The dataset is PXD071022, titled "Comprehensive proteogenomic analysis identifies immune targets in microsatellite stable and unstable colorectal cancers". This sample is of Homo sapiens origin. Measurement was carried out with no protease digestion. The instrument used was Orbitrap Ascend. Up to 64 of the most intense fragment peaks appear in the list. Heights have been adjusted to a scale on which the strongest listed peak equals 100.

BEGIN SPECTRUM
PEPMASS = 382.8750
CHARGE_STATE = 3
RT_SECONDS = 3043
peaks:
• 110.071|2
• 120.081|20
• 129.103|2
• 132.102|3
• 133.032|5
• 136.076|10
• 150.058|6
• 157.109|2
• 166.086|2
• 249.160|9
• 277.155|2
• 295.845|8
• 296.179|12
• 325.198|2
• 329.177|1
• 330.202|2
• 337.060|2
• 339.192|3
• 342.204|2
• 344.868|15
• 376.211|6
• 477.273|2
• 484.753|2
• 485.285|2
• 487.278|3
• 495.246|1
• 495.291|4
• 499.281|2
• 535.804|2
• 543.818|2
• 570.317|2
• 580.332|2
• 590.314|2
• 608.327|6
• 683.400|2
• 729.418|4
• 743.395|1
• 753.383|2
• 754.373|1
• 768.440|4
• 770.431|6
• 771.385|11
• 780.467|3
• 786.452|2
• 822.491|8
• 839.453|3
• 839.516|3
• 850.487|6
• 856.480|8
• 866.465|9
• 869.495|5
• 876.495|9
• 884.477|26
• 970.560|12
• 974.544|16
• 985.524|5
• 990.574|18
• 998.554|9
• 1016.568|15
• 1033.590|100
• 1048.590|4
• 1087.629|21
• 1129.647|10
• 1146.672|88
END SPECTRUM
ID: IYIRHSNLM (0.90)
Formula: C51H83N15O13S; Error: +1.4 ppm; Order taken from the database: I1-Y2, I3-H5
Assignments:
immonium H 110.071
immonium Y 136.076
y1 150.058
a2 249.160
b2 277.155
b5^2+ 342.204
b8^2+ 499.281
b5 683.400
b6 770.431
a7 856.480
b7-H2O 866.465
b7 884.477